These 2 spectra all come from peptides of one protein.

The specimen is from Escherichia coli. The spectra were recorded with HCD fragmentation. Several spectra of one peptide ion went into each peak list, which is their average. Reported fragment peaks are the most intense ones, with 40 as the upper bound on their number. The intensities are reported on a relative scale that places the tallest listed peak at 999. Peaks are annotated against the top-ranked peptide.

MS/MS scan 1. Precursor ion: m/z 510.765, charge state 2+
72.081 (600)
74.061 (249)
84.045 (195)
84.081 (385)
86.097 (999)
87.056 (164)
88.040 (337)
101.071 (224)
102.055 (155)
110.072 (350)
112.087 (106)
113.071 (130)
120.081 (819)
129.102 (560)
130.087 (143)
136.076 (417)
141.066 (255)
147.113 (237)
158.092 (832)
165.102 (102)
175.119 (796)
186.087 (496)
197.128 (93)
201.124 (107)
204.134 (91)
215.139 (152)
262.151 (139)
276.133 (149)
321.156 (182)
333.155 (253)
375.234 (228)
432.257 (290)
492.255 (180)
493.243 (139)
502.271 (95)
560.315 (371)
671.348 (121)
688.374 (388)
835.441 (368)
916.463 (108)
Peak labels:
* 84.045 = immonium Q-NH3
* 86.097 = immonium L/I
* 87.056 = a1+
* 101.071 = immonium Q
* 112.087 = immonium R-NH3
* 120.081 = immonium F
* 158.092 = a2+
* 175.119 = y1+
* 186.087 = b2+
* 201.124 = int IS
* 262.151 = y2+
* 276.133 = int FQ
* 333.155 = b3+
* 375.234 = y3+
* 432.257 = y4+
* 560.315 = y5+
* 671.348 = y6-NH3+
* 688.374 = y6+
* 835.441 = y7+
Best match: NAFQQGISR, probability 99%

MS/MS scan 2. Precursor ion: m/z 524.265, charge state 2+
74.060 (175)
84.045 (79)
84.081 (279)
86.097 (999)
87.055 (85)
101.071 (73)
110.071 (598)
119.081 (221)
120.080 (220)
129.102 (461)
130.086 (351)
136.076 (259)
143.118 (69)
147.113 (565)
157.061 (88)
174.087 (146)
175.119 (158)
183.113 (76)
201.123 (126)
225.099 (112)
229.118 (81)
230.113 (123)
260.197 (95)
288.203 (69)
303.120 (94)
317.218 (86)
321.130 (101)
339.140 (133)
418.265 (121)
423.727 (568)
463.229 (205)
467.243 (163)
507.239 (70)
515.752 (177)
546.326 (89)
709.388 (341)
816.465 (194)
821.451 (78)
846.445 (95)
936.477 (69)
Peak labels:
* 74.060 = immonium T
* 84.045 = immonium Q-NH3
* 84.081 = immonium K-NH3
* 86.097 = immonium L/I
* 87.055 = a1+
* 101.071 = immonium Q
* 110.071 = immonium H
* 129.102 = y1-H2O+
* 130.086 = y1-NH3+
* 136.076 = immonium Y
* 147.113 = y1+
* 174.087 = a2+
* 201.123 = y4-NH3++
* 225.099 = int SH
* 230.113 = int QT
* 260.197 = y2+
* 317.218 = y3+
* 321.130 = b3-H2O+
* 339.140 = b3+
* 418.265 = y4+
* 423.727 = y7++
* 467.243 = y8++
* 515.752 = precursor-NH3++
* 546.326 = y5+
* 709.388 = y6+
* 846.445 = y7+
Best match: NSHYQTGLK, probability 99%

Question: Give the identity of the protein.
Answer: Magnesium-transporting ATPase, P-type 1 (mgtA, P0ABB8).

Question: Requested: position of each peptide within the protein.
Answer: NAFQQGISR (279-287), NSHYQTGLK (406-414).

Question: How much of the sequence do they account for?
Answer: Coverage 2% (18/898 residues).